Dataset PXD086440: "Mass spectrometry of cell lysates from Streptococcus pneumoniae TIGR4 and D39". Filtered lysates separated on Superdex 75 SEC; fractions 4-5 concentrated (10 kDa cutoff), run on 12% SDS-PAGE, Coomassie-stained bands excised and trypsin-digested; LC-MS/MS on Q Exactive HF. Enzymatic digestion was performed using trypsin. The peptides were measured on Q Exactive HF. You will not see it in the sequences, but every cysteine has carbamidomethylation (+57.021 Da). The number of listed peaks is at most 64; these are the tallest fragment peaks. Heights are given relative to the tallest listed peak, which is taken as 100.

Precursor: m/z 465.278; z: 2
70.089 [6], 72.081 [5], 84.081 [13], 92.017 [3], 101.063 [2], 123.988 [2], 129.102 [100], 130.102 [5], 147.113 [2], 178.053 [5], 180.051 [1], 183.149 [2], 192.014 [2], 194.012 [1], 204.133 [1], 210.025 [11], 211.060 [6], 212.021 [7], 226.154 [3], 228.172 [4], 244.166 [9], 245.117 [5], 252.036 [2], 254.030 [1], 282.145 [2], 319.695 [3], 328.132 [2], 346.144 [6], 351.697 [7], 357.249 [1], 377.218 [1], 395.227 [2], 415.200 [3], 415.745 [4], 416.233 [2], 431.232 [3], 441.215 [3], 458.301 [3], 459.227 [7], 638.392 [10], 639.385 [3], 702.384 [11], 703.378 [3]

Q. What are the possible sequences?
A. VKPM(ox)TLPK
Estimated probability: 99%

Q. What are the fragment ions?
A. 72.081 = V immonium, 84.081 = K-NH3 immonium, 129.102 = y1-H2O, 147.113 = y1, 226.154 = y2-H2O, 228.172 = b2, 244.166 = y2, 319.695 = y6-CH4SO²⁺, 351.697 = y6²⁺, 357.249 = y3, 415.745 = y7²⁺, 458.301 = y4, 638.392 = y6-CH4SO, 702.384 = y6

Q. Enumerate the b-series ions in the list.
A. b2.

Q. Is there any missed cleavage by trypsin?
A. Missed cleavages: none.